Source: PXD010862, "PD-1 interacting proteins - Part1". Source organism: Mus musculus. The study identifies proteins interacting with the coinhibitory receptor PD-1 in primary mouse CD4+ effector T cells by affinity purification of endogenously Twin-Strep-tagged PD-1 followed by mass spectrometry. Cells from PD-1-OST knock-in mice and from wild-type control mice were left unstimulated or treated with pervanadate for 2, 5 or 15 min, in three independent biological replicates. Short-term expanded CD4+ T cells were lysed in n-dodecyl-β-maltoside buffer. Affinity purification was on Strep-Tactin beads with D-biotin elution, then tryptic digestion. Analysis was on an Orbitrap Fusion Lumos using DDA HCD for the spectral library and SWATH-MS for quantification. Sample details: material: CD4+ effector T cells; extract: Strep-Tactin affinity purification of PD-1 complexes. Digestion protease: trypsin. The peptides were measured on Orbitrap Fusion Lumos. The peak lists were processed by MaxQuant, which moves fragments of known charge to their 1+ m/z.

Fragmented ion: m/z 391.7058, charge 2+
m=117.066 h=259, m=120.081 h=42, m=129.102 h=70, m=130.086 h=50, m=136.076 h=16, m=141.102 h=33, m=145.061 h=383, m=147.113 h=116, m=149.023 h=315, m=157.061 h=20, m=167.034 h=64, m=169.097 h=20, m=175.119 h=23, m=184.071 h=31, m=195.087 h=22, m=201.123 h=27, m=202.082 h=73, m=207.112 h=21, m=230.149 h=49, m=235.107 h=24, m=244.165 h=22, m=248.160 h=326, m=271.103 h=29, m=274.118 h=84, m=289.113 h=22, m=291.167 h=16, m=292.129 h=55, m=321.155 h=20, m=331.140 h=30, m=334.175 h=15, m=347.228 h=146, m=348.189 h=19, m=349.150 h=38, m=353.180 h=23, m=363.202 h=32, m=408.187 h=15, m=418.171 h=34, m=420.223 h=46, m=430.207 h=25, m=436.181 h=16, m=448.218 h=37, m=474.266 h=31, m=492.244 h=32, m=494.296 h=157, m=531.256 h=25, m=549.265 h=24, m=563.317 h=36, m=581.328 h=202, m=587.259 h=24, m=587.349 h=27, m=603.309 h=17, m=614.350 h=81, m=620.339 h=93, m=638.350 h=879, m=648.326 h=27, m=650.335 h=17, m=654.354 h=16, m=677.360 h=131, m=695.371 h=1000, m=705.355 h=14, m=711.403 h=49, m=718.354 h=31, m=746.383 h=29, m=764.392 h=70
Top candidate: SGGSFVTK - high, 99%
Mods: none
Theoretical neutral mass: 781.3970 Da
Backbone bonds with an ion: 7 of 7
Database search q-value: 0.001
Neutral mass: 781.397 Da
Order taken from the database: none
Peaks accounted for: 147.113 y1 | 248.160 y2 | 347.228 y3 | 494.296 y4 | 581.328 y5 | 291.167 y5^2 | 638.350 y6 | 695.371 y7 | 348.189 y7^2 | 145.061 b2 | 202.082 b3 | 289.113 b4 | 436.181 b5 | 129.102 y1-H2O | 130.086 y1-NH3 | 230.149 y2-H2O | 563.317 y5-H2O | 620.339 y6-H2O | 677.360 y7-H2O | 184.071 b3-H2O | 271.103 b4-H2O | 418.171 b5-H2O | 117.066 a2 | 408.187 a5 | 201.123 int(VT) | 207.112 int(SF-CO) | 235.107 int(SF) | 274.118 int(GSF-H2O) | 292.129 int(GSF) | 334.175 int(SFV) | 349.150 int(GGSF) | 120.081 immonium F